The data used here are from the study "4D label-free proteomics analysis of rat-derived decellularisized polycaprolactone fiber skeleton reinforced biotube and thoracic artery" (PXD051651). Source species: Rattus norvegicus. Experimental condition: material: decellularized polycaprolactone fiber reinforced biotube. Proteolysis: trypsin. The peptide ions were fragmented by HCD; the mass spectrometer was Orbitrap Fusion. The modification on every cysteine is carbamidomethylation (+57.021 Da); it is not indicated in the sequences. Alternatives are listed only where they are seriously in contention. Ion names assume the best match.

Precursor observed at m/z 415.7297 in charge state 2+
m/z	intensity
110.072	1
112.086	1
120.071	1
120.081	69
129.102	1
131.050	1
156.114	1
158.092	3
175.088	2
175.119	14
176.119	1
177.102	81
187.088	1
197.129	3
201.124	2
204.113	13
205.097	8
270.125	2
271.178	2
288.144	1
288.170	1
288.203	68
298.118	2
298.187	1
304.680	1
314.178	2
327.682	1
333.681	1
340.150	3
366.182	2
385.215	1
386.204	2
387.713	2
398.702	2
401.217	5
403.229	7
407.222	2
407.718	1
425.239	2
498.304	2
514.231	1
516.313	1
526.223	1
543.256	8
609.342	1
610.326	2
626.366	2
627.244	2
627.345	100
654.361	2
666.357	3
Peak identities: nothing assigned
Best candidate: unassigned
Precursor neutral mass: 829.445 Da